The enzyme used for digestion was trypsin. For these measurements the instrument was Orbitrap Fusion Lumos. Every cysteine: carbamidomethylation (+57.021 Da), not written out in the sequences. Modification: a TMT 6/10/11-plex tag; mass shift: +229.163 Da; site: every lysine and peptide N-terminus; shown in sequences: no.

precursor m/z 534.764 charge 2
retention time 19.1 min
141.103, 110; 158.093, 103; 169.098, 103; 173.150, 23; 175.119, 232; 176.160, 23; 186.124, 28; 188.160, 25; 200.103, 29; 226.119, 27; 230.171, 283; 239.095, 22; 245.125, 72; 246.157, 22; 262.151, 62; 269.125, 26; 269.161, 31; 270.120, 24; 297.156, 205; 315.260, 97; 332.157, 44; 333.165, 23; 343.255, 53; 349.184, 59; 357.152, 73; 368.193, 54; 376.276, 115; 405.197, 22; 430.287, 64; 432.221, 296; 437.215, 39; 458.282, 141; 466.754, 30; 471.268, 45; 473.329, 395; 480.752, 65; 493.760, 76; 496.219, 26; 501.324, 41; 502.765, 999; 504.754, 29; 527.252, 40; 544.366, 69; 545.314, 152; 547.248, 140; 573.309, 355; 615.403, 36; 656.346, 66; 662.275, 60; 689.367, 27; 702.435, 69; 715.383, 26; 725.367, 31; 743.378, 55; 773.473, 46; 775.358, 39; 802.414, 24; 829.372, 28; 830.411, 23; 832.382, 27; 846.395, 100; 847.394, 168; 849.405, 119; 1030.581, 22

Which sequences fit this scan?
IDDM[Oxidation]SSR
Conf.: 0.99

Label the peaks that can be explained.
502.765 is p-CH4SO^2; 573.309 is b3; 432.221 is y4-CH4SO; 230.171 is tag ion; 175.119 is y1; 545.314 is a3; 458.282 is b2; 547.248 is y5-CH4SO; 158.093 is y1-NH3; 315.260 is a1; 245.125 is y2-NH3; 656.346 is b4-CH4SO; 430.287 is a2; 262.151 is y2; 662.275 is y6-CH4SO; 349.184 is y3; 743.378 is b5-CH4SO; 343.255 is b1; 332.157 is y3-NH3; 496.219 is y4; 830.411 is b6-CH4SO

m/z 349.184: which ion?
The ion y3 accounts for m/z 349.184: the last 3 residues (SSR), charge 1+.

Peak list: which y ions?
y1, y2, y3 and y4.

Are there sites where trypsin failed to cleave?
None.

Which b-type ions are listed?
b1, b2 and b3.